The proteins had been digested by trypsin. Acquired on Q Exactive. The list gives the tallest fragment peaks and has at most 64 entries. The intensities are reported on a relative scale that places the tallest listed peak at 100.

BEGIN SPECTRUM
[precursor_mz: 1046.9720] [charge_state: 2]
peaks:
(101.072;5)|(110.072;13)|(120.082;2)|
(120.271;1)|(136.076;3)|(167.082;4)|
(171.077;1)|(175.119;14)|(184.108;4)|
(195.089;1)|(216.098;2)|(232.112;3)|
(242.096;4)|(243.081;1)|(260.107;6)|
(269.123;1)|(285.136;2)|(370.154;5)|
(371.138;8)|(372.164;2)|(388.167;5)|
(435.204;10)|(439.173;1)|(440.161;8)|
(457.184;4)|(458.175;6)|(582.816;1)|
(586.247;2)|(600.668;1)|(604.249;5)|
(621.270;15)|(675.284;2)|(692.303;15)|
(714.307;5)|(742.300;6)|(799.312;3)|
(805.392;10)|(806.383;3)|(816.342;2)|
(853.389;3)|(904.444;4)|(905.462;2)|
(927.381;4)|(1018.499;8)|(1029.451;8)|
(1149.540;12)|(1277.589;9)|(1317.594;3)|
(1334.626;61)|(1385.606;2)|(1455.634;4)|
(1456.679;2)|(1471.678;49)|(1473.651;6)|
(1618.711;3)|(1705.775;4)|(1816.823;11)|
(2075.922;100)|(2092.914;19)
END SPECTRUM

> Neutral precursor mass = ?
Applying (m/z − 1.00728) × 2 yields 2091.929 Da.

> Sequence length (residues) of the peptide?
18 amino acid residues.

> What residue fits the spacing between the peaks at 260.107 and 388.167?
That is a gap of 128.060, so it matches glutamine (Q) (residue mass 128.059).

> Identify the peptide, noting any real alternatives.
1. QMQSFHGQMNVLAGEMER (99%)

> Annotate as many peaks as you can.
1334.626: y12 | 1471.678: y13 | 621.270: y5 | 692.303: y6 | 175.119: y1 | 110.072: H immonium | 1149.540: y10 | 1816.823: y16-NH3 | 805.392: y7 | 435.204: y3 | 1277.589: y11 | 371.138: b3-NH3 | 1018.499: y9 | 260.107: b2 | 742.300: b6-NH3 | 458.175: b4-NH3 | 388.167: b3 | 370.154: b3-H2O | 604.249: b5-H2O | 101.072: a1 | 927.381: b8-NH3 | 904.444: y8 | 242.096: b2-H2O | 457.184: b4-H2O | 1705.775: y15 | 1455.634: b13-NH3 | 799.312: b7-NH3 | 853.389: y15++ | 232.112: a2 | 1317.594: y12-NH3 | 216.098: int QS | 816.342: b7 | 372.164: int SFH | 120.082: F immonium | 586.247: b10-H2O++ | 285.136: int FH | 675.284: y6-NH3 | 195.089: int HG | 243.081: b2-NH3

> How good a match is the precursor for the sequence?
The theoretical m/z is 1046.9717, which gives an error of +0.3 ppm.

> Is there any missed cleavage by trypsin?
No site was missed.

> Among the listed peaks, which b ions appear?
b2, b3 and b7.